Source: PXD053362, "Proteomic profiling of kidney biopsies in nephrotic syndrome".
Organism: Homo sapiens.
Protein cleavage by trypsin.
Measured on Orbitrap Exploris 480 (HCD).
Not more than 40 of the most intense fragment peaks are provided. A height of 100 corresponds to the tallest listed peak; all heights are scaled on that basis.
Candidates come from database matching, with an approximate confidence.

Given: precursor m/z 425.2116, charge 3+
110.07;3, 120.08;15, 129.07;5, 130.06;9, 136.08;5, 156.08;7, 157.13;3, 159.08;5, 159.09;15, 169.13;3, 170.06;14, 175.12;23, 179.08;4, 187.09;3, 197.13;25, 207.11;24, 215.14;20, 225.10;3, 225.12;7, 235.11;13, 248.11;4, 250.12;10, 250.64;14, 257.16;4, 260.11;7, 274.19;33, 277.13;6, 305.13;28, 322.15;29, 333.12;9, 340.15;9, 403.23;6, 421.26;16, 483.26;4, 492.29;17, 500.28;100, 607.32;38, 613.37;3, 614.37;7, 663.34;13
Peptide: QLKDEC(+57.02)PEVR (prob. 90%)
Elemental formula: C52H88N16O19S | Theoretical neutral mass: 1272.6132 Da | Explained intensity: 34% | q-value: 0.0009 | Protein's organism: Homo sapiens
Interpreted peaks:
110.07;3 <unknown>, 120.08;15 <unknown>, 129.07;5 <unknown>, 130.06;9 <unknown>, 136.08;5 <unknown>, 156.08;7 <unknown>, 157.13;3 <unknown>, 159.08;5 <unknown>, 159.09;15 <unknown>, 169.13;3 <unknown>, 170.06;14 <unknown>, 175.12;23 <y1>, 179.08;4 <unknown>, 187.09;3 <unknown>, 197.13;25 <unknown>, 207.11;24 <unknown>, 215.14;20 <unknown>, 225.10;3 <unknown>, 225.12;7 <b2-NH3>, 235.11;13 <unknown>, 248.11;4 <unknown>, 250.12;10 <unknown>, 250.64;14 <y4++>, 257.16;4 <y2-NH3>, 260.11;7 <unknown>, 274.19;33 <y2>, 277.13;6 <unknown>, 305.13;28 <unknown>, 322.15;29 <unknown>, 333.12;9 <unknown>, 340.15;9 <unknown>, 403.23;6 <y3>, 421.26;16 <unknown>, 483.26;4 <y4-NH3>, 492.29;17 <unknown>, 500.28;100 <y4>, 607.32;38 <unknown>, 613.37;3 <unknown>, 614.37;7 <unknown>, 663.34;13 <unknown>